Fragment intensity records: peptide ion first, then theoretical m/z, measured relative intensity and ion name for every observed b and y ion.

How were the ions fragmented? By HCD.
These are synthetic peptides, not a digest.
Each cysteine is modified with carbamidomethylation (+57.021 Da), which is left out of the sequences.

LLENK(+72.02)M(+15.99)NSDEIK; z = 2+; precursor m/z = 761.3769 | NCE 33
147.113(100) y1
227.175(49) b2
260.197(26) y2
356.218(13) b3
591.298(17) y5
670.377(9) b5
705.341(40) y6
852.377(32) y7
1052.493(25) y8
1166.536(27) y9
1295.578(18) y10

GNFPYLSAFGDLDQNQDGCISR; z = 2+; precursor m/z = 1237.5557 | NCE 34
172.072(22) b2
175.119(42) y1
262.151(23) y2
319.140(14) b3
375.235(11) y3
416.193(11) b4
592.287(100) y5
692.340(9) b6
707.314(16) y6
835.373(14) y7
949.416(18) y8
1077.474(47) y9
1078.489(24) y19++
1192.501(36) y10
1305.585(41) y11
1420.612(8) y12
1477.634(57) y13
1624.702(35) y14
1695.739(25) y15
1782.771(32) y16
1895.855(8) y17

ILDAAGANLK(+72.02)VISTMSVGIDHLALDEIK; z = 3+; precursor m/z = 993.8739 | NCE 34
147.113(28) y1
227.175(75) b2
260.197(27) y2
342.202(100) b3
413.239(19) b4
504.266(18) y4
612.335(15) b7
617.350(15) y5
688.388(32) y6
726.378(17) b8
801.472(21) y7
839.462(12) b9
921.487(16) y17++
938.531(44) y8
971.022(15) y18++
1053.557(49) y9
1223.663(96) y11
1322.731(24) y12
1409.763(46) y13
1540.804(16) y14
1641.852(32) y15
1728.884(74) y16
1841.968(39) y17
1941.036(18) y18

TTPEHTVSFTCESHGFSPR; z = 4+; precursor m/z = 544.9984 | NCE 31
203.103(100) b2
234.122(1) y6+++
263.133(6) y7+++
272.172(20) y2
283.632(1) b5++
300.155(6) b3
350.680(12) y6++
359.204(12) y3
383.690(1) b7++
393.173(7) y10+++
394.196(5) y7++
429.198(4) b4
458.717(12) y8++
471.207(3) y12+++
504.230(5) y13+++
506.272(7) y4
537.912(3) y14+++
538.733(9) y9++
563.294(46) y5
566.257(1) b5
583.599(42) y15+++
589.256(23) y10++
626.613(4) y16+++
658.964(40) y17+++
662.791(5) y11++
667.305(2) b6
692.646(5) y18+++
700.353(6) y6
706.307(42) y12++
755.841(12) y13++
787.385(9) y7
806.365(25) y14++
874.894(7) y15++
916.427(8) y8
939.415(8) y16++
1076.458(7) y9
1177.505(1) y10
1390.594(1) b12

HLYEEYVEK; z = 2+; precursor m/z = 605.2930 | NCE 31
147.113(80) y1
251.150(100) b2
276.155(41) y2
336.653(2) b5++
375.224(22) y3
414.214(14) b3
418.185(2) b6++
467.719(6) b7++
538.287(22) y4
543.256(7) b4
667.330(10) y5
672.299(26) b5
796.372(5) y6
835.362(34) b6
934.430(22) b7
959.436(54) y7
1063.473(8) b8
1072.520(38) y8